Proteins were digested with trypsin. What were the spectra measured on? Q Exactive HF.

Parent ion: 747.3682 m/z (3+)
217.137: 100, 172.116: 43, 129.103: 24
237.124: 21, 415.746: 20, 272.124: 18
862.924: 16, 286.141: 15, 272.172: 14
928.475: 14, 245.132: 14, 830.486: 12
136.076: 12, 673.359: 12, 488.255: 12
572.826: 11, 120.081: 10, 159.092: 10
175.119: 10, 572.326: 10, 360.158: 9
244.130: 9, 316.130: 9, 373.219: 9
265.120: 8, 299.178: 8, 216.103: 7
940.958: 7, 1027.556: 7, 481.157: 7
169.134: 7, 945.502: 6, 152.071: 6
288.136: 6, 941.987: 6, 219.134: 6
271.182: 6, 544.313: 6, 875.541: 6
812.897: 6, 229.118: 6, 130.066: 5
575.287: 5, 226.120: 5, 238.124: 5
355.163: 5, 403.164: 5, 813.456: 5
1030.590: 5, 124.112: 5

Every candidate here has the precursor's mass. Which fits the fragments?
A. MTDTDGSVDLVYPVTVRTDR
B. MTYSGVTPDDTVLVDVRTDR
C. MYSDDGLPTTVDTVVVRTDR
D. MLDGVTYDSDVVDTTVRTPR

(D)

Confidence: confident, 99%
Fragment annotation:
mz,ion
217.14,a2
237.12,int. TY-CO
415.75,y7++
272.12,int. DGV
862.92,y15++
286.14,int. LDG
272.17,y2
928.48,y8-NH3
245.13,b2
830.49,y7
136.08,imm Y
673.36,y12++
572.83,y10++ iso1
175.12,y1
572.33,y10++
360.16,b3
373.22,y3
265.12,int. TY
940.96,y17++
1027.56,y9-NH3
481.16,int. YDSD
945.50,y8
229.12,int. LD
813.46,y7-NH3